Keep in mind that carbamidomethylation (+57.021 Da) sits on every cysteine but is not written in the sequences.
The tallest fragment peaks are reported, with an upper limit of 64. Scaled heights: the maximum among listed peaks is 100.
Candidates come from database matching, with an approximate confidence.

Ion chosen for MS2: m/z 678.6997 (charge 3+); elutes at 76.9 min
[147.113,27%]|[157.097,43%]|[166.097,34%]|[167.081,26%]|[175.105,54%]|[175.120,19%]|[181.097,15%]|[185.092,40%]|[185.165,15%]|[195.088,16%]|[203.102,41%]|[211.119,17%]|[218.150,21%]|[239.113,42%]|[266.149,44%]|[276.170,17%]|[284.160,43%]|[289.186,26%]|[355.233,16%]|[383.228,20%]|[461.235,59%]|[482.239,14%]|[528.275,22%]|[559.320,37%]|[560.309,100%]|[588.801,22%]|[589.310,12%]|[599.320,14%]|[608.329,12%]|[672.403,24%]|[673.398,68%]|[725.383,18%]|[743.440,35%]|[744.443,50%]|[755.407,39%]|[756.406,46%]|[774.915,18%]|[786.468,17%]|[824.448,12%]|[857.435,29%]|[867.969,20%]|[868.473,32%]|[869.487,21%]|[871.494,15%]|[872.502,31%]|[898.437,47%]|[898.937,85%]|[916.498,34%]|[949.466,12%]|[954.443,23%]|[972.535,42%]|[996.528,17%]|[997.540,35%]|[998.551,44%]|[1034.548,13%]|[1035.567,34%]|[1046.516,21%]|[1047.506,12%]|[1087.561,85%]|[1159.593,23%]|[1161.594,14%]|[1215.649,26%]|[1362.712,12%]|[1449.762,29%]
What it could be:
1) TTPSVVSFKN(+0.98)GEIIVGDAAK, probability 99%
Modifications: deamidation on N10; Mass error: +4.5 ppm; Share of listed intensity explained: 47%; Cleavages seen: 16 of 19; Order taken from the database: G11-E12, G16-D17
Explained peaks:
[147.113,27%] = y1+|[157.097,43%] = n/a|[166.097,34%] = n/a|[167.081,26%] = n/a|[175.105,54%] = a2+|[175.120,19%] = n/a|[181.097,15%] = n/a|[185.092,40%] = b2-H2O+|[185.165,15%] = n/a|[195.088,16%] = n/a|[203.102,41%] = b2+|[211.119,17%] = n/a|[218.150,21%] = y2+|[239.113,42%] = n/a|[266.149,44%] = internal PSV-H2O|[276.170,17%] = n/a|[284.160,43%] = internal PSV|[289.186,26%] = y3+|[355.233,16%] = n/a|[383.228,20%] = internal PSVV|[461.235,59%] = y5+|[482.239,14%] = n/a|[528.275,22%] = n/a|[559.320,37%] = n/a|[560.309,100%] = y6+|[588.801,22%] = n/a|[589.310,12%] = n/a|[599.320,14%] = y12-H2O++|[608.329,12%] = y12++|[672.403,24%] = n/a|[673.398,68%] = y7+|[725.383,18%] = y14++|[743.440,35%] = n/a|[744.443,50%] = n/a|[755.407,39%] = n/a|[756.406,46%] = n/a|[774.915,18%] = y15++|[786.468,17%] = y8+|[824.448,12%] = y16++|[857.435,29%] = n/a|[867.969,20%] = y17++|[868.473,32%] = y17++ iso1|[869.487,21%] = n/a|[871.494,15%] = n/a|[872.502,31%] = n/a|[898.437,47%] = n/a|[898.937,85%] = n/a|[916.498,34%] = y18++|[949.466,12%] = n/a|[954.443,23%] = n/a|[972.535,42%] = y10+|[996.528,17%] = n/a|[997.540,35%] = n/a|[998.551,44%] = n/a|[1034.548,13%] = n/a|[1035.567,34%] = n/a|[1046.516,21%] = n/a|[1047.506,12%] = n/a|[1087.561,85%] = y11+|[1159.593,23%] = n/a|[1161.594,14%] = n/a|[1215.649,26%] = y12+|[1362.712,12%] = y13+|[1449.762,29%] = y14+

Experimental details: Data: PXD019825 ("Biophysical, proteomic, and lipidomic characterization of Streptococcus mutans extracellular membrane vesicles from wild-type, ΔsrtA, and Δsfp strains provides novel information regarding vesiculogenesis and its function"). organism=Streptococcus mutans serotype C. Sample conditions: material: cytoplasmic membrane; medium: Terleckyj defined medium; genotype: srtA deletion. Protease for the digest: trypsin. Instrument | Q Exactive HF.